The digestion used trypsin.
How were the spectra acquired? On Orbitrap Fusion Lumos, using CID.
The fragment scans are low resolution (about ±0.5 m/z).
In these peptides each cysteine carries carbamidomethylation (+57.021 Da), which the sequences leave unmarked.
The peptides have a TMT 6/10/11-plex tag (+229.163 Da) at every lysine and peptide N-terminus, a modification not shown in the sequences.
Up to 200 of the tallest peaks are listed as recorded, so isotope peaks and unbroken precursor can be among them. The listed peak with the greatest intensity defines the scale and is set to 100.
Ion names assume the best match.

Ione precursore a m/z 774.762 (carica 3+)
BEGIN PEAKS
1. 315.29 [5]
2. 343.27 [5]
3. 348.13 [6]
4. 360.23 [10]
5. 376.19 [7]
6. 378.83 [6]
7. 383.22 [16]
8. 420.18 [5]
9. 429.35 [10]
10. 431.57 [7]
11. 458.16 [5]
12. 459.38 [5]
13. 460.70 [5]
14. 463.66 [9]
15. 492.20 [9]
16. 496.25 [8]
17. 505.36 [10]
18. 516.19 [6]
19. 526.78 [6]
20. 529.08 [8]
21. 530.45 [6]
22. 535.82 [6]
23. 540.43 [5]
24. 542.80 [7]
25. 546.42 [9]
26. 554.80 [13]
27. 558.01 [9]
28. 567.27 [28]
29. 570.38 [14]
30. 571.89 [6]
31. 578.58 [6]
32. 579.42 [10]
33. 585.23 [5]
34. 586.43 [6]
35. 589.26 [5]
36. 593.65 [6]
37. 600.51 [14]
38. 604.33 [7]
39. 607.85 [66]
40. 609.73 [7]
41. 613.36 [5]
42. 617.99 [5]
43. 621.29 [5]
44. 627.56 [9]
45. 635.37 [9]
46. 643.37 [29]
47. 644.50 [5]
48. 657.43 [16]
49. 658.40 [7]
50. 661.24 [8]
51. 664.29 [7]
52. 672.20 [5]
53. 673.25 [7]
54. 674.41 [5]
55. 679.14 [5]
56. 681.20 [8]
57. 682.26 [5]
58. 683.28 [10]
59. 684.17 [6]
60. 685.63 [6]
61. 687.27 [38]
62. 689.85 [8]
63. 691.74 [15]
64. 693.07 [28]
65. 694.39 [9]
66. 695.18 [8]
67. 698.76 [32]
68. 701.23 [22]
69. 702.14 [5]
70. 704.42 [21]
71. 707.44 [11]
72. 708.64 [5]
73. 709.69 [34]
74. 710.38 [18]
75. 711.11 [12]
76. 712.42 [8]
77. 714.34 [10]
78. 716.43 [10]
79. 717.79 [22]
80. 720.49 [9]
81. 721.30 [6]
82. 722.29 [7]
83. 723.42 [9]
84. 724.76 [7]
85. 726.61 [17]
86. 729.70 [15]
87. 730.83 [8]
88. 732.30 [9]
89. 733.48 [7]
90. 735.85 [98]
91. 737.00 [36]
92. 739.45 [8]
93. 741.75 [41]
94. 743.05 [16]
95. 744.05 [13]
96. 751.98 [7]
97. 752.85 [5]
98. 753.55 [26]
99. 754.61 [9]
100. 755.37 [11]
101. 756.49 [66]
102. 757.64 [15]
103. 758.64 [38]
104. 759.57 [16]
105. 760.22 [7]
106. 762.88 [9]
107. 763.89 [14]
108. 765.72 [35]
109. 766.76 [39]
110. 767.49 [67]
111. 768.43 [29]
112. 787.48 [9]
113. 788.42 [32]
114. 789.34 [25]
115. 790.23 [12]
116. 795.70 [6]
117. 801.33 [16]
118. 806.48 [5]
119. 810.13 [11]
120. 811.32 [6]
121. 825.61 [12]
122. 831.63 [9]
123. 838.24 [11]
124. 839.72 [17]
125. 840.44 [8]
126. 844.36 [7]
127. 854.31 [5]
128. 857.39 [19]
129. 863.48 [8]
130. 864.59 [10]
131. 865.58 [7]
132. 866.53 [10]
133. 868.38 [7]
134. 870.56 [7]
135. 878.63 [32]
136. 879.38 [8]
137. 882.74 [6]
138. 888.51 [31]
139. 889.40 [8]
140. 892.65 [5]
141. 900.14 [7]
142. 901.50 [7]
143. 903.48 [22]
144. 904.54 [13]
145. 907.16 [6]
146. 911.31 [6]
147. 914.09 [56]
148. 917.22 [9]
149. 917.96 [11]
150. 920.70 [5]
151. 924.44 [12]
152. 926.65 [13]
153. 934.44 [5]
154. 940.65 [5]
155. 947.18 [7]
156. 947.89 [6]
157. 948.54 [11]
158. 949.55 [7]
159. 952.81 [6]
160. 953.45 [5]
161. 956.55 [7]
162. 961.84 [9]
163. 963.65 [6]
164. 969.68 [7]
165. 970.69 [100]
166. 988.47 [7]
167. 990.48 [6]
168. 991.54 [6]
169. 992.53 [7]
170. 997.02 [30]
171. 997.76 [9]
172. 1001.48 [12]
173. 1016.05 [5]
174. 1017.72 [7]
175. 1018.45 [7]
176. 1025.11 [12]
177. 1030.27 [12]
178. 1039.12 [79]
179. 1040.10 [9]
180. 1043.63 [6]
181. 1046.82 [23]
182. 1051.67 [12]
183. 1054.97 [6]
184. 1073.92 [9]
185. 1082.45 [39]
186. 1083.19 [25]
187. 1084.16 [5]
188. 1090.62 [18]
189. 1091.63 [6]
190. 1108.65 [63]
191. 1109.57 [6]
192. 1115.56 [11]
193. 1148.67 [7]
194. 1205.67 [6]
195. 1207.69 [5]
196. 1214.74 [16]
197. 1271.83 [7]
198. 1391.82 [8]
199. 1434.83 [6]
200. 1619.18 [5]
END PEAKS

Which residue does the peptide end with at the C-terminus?
Valine, V.

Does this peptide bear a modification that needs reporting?
No reportable modification.

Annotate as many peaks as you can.
| m/z | ion |
|---|---|
| 383.22 | y3 +HQV |
| 496.25 | y4 +I |
| 567.27 | y5 +A |
| 704.42 | y6 +H |
| 888.51 | y8 +LA |
| 1051.67 | y9 +Y |
| 1108.65 | y10 +G |
| 554.80 | y10²⁺ |
| 1207.69 | y11 +V |
| 343.27 | b1 +I |
| 600.51 | b4 +SVA |
| 657.43 | b5 +G |
| 756.49 | b6 +V |
| 857.39 | b7 +T |
| 1001.48 | b9 +SG |
| 1115.56 | b10 +N |
| 1214.74 | b11 +V |
| 607.85 | b11²⁺ |
| 1271.83 | b12 +G |
| 1434.83 | b13 +Y |
| 810.13 | b15²⁺ +LA |
| 878.63 | b16²⁺ +H |
| 914.09 | b17²⁺ +A |
| 970.69 | b18²⁺ +I |
| 1039.12 | b19²⁺ +H |
| 735.85 | b20³⁺ +Q |
| 926.65 | b8-H2O |
| 765.72 | b14-H2O²⁺ |
| 315.29 | a1 |
| 658.40 | b5+i |
| 757.64 | b6+i |
| 889.40 | y8+i |
| 1109.57 | y10+i |

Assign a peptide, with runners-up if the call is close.
ISVAGVTSGNVGYLAHAIHQV, 0.99

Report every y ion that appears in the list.
y3, y4, y5, y6, y8, y9, y10 and y11.

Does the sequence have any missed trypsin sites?
None were missed.